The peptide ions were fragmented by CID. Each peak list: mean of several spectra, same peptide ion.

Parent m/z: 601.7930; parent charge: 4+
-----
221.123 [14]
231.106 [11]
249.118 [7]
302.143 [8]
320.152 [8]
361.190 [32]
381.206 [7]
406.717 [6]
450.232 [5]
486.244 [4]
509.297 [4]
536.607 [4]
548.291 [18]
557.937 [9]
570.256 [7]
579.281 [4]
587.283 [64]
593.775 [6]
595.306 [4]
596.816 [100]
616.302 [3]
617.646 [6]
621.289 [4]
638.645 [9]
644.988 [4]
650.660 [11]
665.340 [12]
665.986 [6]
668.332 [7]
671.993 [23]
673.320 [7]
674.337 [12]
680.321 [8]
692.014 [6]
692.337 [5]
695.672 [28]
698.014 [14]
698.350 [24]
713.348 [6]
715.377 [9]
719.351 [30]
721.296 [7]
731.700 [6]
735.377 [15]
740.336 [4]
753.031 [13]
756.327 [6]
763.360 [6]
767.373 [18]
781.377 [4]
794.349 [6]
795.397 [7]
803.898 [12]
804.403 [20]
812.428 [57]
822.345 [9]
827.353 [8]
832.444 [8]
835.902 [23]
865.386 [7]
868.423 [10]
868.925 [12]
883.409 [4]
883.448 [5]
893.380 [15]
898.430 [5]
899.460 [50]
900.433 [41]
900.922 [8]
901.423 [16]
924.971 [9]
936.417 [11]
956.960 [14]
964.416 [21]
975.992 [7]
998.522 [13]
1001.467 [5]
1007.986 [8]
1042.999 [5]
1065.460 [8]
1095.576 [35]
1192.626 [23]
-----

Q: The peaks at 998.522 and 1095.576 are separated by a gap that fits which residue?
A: The two peaks differ by 97.054; this matches proline (P), residue mass 97.053.

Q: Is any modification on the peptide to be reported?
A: Yes, namely oxidation on M10 and deamidation on N14.

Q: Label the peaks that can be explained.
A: {"y2": 361.19, "y4": 587.28, "y5": 715.38, "y6": 812.43, "y6++": 406.72, "y7": 883.45, "y8": 998.52, "y9": 1095.58, "y9++": 548.29, "y10": 1192.63, "y10++": 596.82, "y11++": 665.34, "y13++": 767.37, "y14++": 835.90, "y15++": 900.43, "y16++": 956.96, "y17+++": 671.99, "y18++": 1043.00, "y18+++": 695.67, "y19+++": 719.35, "y20+++": 753.03, "b2": 249.12, "b3": 320.15, "y4-NH3": 570.26, "y5-NH3": 698.35, "y6-NH3": 795.40, "y13-CH4SO++": 735.38, "y14-CH4SO++": 803.90, "y14-NH3++": 827.35, "y15-CH4SO++": 868.42, "y16-CH4SO++": 924.97, "b2-H2O": 231.11, "b3-H2O": 302.14, "b17-NH3++": 900.92, "a2": 221.12, "y14-CH4SO++ isotope": 804.40, "y15-CH4SO++ isotope": 868.93, "b17-NH3++ isotope": 901.42}

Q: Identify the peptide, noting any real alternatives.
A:
- FTAATLEHGM(+15.99)HPPN(+0.98)APKPEWR | very high, 99%